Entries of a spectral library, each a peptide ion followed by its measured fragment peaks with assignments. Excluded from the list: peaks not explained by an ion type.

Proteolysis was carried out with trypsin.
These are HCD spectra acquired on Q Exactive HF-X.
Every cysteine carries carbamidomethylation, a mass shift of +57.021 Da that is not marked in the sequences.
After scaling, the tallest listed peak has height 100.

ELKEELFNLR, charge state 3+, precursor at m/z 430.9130
120.083,100 [imm(F)]
402.252,72 [y(3)]
549.322,69 [y(4)]
611.312,27 [b(5)-H2O]
288.207,19 [y(2)]
175.121,17 [y(1)]
482.268,17 [b(4)-H2O]
724.397,13 [b(6)-H2O]
385.225,10 [y(3)-NH3]
102.057,9 [a(1)]
629.325,8 [b(5)]
500.277,7 [b(4)]
532.297,7 [y(4)-NH3]
275.164,6 [y(4)++]
215.143,6 [a(2)]
662.408,5 [y(5)]
262.123,4 [internal-FN]
271.180,4 [y(2)-NH3]
353.225,4 [b(3)-H2O]
742.407,3 [b(6)]
266.652,3 [y(4)-NH3++]
225.127,3 [b(2)-H2O]
158.095,2 [y(1)-NH3]
Estimated confidence: 99%

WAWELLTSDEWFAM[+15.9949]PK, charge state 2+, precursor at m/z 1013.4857
159.094,100 [imm(W)]
1227.550,66 [y(10)]
258.127,63 [b(2)]
244.169,49 [y(2)]
1340.637,45 [y(11)]
573.255,40 [b(4)]
1126.507,38 [y(9)]
444.209,35 [b(3)]
500.256,34 [internal-AWEL]
1163.547,31 [y(10)-CH4SO]
429.220,30 [internal-WEL]
462.245,28 [y(4)]
391.208,25 [y(3)]
1453.711,24 [y(12)]
686.338,24 [b(5)]
387.170,19 [internal-AWE]
1062.502,18 [y(9)-CH4SO]
Estimated confidence: 99%

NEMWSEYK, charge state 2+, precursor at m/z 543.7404
712.339,100 [y(5)]
129.104,99 [y(1)-H2O]
843.381,97 [y(6)]
216.101,97 [a(2)]
244.096,97 [b(2)]
526.257,79 [y(4)]
147.115,77 [y(1)]
310.180,77 [y(2)]
102.057,58 [imm(E)]
226.086,44 [b(2)-H2O]
130.088,39 [y(1)-NH3]
136.078,37 [imm(Y)]
159.094,33 [imm(W)]
104.055,32 [imm(M)]
Estimated confidence: 99%